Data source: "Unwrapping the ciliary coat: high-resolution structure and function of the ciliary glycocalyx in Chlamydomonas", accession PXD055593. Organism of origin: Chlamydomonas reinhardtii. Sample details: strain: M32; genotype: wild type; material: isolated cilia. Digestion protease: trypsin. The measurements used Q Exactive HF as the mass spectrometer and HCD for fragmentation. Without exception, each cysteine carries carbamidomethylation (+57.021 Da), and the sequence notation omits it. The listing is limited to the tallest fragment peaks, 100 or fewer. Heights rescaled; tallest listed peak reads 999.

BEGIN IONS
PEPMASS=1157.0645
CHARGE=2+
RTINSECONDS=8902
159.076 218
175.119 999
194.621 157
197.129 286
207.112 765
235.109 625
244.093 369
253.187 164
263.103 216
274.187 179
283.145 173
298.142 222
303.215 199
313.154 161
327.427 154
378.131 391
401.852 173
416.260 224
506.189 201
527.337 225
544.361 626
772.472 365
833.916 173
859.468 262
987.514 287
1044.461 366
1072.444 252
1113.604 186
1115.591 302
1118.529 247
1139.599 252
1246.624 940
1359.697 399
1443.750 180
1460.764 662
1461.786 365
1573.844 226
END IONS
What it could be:
- AYFDDQLTLMQQEADQIRK (confident)
PTMs: none
Elemental formula: C100H157N27O34S
Calculated monoisotopic mass: 2312.1107 Da
Share of listed intensity explained: 56%
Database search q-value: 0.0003
Termini: one end was not made by the enzyme
Order not shown by the fragments: A1-Y2, F3-Q6, E13-D15, Q16-I17, R18-K19
Assigned peaks: 207.11 is a2; 235.11 is b2; 244.09 is int. DQ; 263.10 is int. FD; 303.22 is y2; 378.13 is int. FDD; 506.19 is int. FDDQ; 527.34 is y4-NH3; 544.36 is y4; 859.47 is y7; 987.51 is y8; 1115.59 is y9; 1246.62 is y10; 1359.70 is y11; 1443.75 is y12-NH3; 1460.76 is y12; 1573.84 is y13